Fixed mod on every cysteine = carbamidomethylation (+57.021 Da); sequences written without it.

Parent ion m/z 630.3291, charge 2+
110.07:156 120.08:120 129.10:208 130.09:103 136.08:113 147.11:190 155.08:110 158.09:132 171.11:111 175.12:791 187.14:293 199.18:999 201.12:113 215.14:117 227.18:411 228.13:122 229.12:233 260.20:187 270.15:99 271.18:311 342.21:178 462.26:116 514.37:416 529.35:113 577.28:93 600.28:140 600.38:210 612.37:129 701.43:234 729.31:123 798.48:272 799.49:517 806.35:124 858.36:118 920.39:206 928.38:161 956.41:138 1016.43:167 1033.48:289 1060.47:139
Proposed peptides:
1. IILNNDDSDLK | 99%
Mods: none
Molecular formula: C53H90N14O21
Precursor error: +2.5 ppm
Intensity explained: 33%
Bond coverage: 7 of 10
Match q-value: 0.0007
Observed mass: 1258.644 Da
Identified fragments: 147.11 is y1 +K | 260.20 is y2 +L | 462.26 is y4 +SD | 577.28 is y5 +D | 806.35 is y7 +ND | 920.39 is y8 +N | 1033.48 is y9 +L | 227.18 is b2 +II | 129.10 is y1-H2O | 130.09 is y1-NH3 | 199.18 is a2

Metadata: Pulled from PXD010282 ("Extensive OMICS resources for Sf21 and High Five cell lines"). Species in the dataset: Spodoptera frugiperda and Trichoplusia ni. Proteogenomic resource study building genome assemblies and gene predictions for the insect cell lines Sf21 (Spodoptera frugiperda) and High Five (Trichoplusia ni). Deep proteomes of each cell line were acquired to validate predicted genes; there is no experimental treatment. Conditions of this sample: strain: Sf21; material: cells; extract: tryptic peptides, high pH reversed-phase prefractionated; method: MaxQuant Andromeda peak list, HCD FTMS. Protease: trypsin. Processing: isotope clusters collapsed and converted to charge 1; other peaks left as measured.